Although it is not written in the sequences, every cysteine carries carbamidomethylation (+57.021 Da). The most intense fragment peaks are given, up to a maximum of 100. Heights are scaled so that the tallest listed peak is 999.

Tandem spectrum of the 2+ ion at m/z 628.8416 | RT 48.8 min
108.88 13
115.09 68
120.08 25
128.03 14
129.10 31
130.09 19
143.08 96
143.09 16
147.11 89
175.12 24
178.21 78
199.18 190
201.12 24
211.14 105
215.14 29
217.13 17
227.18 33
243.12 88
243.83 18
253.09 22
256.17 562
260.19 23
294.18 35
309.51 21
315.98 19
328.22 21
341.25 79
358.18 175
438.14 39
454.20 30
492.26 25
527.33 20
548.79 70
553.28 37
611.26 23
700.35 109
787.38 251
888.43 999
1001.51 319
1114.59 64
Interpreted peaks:
147.11: y1+
294.18: y2+
553.28: y4+
700.35: y5+
787.38: y6+
888.43: y7+
1001.51: y8+
1114.59: y9+
143.08: b2+
256.17: b3+
129.10: y1-H2O+
130.09: y1-NH3+
492.26: y8-H2O++
548.79: y9-H2O++
115.09: a2+
199.18: int LI-CO
215.14: int IT
227.18: int LI
328.22: int LIT
120.08: Imm-F
Peptide: AALITSFCVFK
Est. probability: 0.99
Alternative assignments: none
Cleavages seen: 8 of 10
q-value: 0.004

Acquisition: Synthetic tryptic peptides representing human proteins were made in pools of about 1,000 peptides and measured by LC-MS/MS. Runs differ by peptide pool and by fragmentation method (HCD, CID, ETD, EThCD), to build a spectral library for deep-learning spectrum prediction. Conditions of this sample: run type: standard; material: synthetic tryptic peptide pool. How were the spectra acquired? On Orbitrap Fusion ETD, using HCD. Origin: chemical peptide synthesis.